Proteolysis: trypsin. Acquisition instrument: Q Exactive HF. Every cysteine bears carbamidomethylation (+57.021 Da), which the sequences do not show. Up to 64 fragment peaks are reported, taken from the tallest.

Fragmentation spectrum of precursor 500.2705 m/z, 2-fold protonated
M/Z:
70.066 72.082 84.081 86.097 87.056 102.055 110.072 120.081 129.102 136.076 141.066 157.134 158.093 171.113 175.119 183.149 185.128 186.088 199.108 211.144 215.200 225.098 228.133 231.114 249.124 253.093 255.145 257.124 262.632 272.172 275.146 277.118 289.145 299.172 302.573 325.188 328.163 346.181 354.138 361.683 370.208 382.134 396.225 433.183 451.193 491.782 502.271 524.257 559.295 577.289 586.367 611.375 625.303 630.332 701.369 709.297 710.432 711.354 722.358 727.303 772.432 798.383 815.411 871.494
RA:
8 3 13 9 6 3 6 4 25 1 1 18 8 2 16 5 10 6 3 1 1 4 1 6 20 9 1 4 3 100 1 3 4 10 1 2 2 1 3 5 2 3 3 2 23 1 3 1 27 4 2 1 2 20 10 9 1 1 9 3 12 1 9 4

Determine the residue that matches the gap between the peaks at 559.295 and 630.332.
Gap: 71.037 | Match: alanine (A) | Residue mass: 71.037

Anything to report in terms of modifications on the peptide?
No modifications to list.

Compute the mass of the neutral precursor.
The calculation (m/z − 1.00728) × 2 returns 998.526 Da.

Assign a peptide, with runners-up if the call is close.
ALNAAGGVNGR
Probability: 0.99

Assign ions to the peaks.
175.119: y1, 346.181: y3, 502.271: y5, 559.295: y6, 630.332: y7, 701.369: y8, 815.411: y9, 185.128: b2, 299.172: b3, 370.208: b4, 158.093: y1-17, 798.383: y9-17, 157.134: a2, 186.088: int AGG, 257.124: int NAA, 328.163: int GGVN, 72.082: V immonium, 86.097: L/I immonium, 87.056: N immonium

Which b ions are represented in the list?
b2, b3 and b4.